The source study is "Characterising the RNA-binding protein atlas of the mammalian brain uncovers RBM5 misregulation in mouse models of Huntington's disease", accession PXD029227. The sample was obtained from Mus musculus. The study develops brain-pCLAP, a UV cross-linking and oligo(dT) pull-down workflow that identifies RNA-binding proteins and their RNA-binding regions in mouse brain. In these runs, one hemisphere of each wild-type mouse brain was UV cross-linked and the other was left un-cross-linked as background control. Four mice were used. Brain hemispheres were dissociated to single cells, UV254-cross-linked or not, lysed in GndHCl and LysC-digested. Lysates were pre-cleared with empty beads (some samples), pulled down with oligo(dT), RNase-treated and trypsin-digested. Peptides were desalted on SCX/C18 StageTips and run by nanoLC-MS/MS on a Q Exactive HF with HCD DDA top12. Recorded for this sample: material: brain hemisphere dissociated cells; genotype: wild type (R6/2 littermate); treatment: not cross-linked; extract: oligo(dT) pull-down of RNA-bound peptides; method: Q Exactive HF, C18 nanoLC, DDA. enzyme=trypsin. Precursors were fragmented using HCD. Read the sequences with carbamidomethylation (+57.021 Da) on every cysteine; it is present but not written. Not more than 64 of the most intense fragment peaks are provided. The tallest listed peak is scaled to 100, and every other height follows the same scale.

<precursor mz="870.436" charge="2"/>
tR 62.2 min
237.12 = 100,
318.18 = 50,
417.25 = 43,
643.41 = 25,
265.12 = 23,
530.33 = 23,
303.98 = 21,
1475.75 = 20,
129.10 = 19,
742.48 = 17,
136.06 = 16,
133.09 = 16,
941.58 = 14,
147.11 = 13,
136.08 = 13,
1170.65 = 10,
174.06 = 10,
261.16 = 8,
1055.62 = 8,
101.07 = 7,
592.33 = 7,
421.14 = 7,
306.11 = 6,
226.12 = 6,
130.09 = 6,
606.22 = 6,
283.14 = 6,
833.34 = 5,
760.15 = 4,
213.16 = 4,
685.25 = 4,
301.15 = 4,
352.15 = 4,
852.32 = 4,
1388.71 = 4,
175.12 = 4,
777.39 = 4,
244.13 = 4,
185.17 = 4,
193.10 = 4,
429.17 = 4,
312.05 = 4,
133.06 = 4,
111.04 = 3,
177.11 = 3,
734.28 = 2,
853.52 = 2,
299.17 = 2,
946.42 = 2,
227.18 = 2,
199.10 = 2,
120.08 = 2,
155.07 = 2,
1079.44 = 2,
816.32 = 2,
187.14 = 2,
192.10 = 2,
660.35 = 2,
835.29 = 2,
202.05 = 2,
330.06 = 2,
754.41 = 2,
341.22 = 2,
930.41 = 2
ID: TYSW(+31.99)DNAQVILVGNK (uncertain); or TYSW(+31.99)DNAQVLLVGNK (uncertain)
These differ only by I and L, which have the same mass.
Neutral mass: 1738.857 Da
Matched peaks under the best match:
237.12 = 100 a2,
318.18 = 50 y3,
417.25 = 43 y4,
643.41 = 25 y6,
265.12 = 23 b2,
530.33 = 23 y5,
303.98 = 21 ?,
1475.75 = 20 y13,
129.10 = 19 y1-H2O,
742.48 = 17 y7,
136.06 = 16 ?,
133.09 = 16 ?,
941.58 = 14 y9,
147.11 = 13 y1,
136.08 = 13 imm Y,
1170.65 = 10 y11,
174.06 = 10 ?,
261.16 = 8 y2,
1055.62 = 8 y10,
101.07 = 7 imm Q,
592.33 = 7 ?,
421.14 = 7 internal SW(+31.99)D,
306.11 = 6 internal SW(+31.99),
226.12 = 6 ?,
130.09 = 6 y1-NH3,
606.22 = 6 ?,
283.14 = 6 ?,
833.34 = 5 ?,
760.15 = 4 ?,
213.16 = 4 internal VI,
685.25 = 4 b5,
301.15 = 4 y3-NH3,
352.15 = 4 b3,
852.32 = 4 b7-H2O,
1388.71 = 4 y12,
175.12 = 4 ?,
777.39 = 4 ?,
244.13 = 4 y2-NH3,
185.17 = 4 internal VI-CO,
193.10 = 4 ?,
429.17 = 4 internal DNAQ,
312.05 = 4 ?,
133.06 = 4 ?,
111.04 = 3 ?,
177.11 = 3 ?,
734.28 = 2 ?,
853.52 = 2 y8-NH3,
299.17 = 2 internal AQV,
946.42 = 2 ?,
227.18 = 2 internal IL,
199.10 = 2 ?,
120.08 = 2 ?,
155.07 = 2 ?,
1079.44 = 2 b9-H2O,
816.32 = 2 ?,
187.14 = 2 ?,
192.10 = 2 ?,
660.35 = 2 ?,
835.29 = 2 ?,
202.05 = 2 ?,
330.06 = 2 ?,
754.41 = 2 ?,
341.22 = 2 internal QVI,
930.41 = 2 ?